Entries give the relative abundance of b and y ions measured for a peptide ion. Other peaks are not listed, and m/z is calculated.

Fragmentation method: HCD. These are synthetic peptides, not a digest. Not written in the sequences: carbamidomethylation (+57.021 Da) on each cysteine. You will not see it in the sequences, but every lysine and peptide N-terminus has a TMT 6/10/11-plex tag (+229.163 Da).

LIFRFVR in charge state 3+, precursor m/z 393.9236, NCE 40
175.1190:74 = y1
274.1874:18 = y2
289.1821:2 = y4++
343.2543:100 = b1
362.7163:6 = y5++
380.2576:28 = b4++
419.2583:11 = y6++
421.2558:34 = y3
453.7918:2 = b5++
456.3383:44 = b2
603.4067:10 = b3
837.5094:1 = y6

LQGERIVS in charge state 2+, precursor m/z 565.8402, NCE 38
106.0499:2 = y1
205.1183:9 = y2
343.2543:30 = b1
407.2426:100 = b5++
463.7847:33 = b6++
471.3128:25 = b2
474.3035:15 = y4
513.3189:47 = b7++
528.3343:13 = b3
603.3461:3 = y5
657.3769:23 = b4
660.3675:11 = y6
788.4261:21 = y7

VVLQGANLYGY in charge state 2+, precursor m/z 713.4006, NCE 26
182.0812:9 = y1
239.1026:11 = y2
329.2386:2 = b1
402.1660:22 = y3
428.3070:7 = b2
515.2500:2 = y4
541.3911:16 = b3
669.4497:36 = b4
726.4711:18 = b5
797.5082:35 = b6
911.5512:100 = b7
1024.6353:93 = b8
1187.6986:7 = b9
1244.7201:4 = b10

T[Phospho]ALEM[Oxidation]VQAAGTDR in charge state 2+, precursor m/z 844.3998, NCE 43
175.1190:100 = y1
290.1459:15 = y2
391.1936:4 = y3
411.1842:14 = b1
448.2150:14 = y4
482.2213:6 = b2
519.2521:14 = y5
590.2892:16 = y6
595.3054:10 = b3
718.3478:11 = y7
724.3480:7 = b4
817.4163:15 = y8
871.3834:1 = b5

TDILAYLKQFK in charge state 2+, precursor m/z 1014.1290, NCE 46
331.2179:9 = b1
376.2757:12 = y1
446.2448:100 = b2
523.3442:10 = y2
559.3289:32 = b3
651.4027:8 = y3
672.4130:32 = b4
743.4501:31 = b5
906.5134:14 = b6
1008.6606:6 = y4
1019.5975:5 = b7
1121.7446:3 = y5
1284.8080:2 = y6
1355.8451:1 = y7
1376.8553:1 = b8

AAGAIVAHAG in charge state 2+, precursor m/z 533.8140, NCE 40
284.1353:23 = y3
301.2073:7 = b1
355.1725:4 = y4
372.2444:6 = b2
429.2659:9 = b3
454.2408:1 = y5
460.7794:3 = b8++
500.3030:67 = b4
613.3871:100 = b5
712.4555:57 = b6
783.4926:47 = b7

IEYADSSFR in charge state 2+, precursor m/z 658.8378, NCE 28
175.1190:17 = y1
322.1874:3 = y2
343.2543:17 = b1
409.2194:1 = y3
472.2969:16 = b2
496.2514:100 = y4
611.2784:3 = y5
635.3602:8 = b3
682.3155:3 = y6
706.3973:7 = b4
821.4243:77 = b5
845.3788:11 = y7
908.4563:6 = b6
974.4214:15 = y8
995.4883:11 = b7
1142.5568:7 = b8

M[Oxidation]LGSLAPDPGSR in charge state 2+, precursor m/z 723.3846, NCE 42
175.1190:8 = y1
262.1510:1 = y2
377.2056:3 = b1
416.2252:100 = y4
634.3431:1 = b4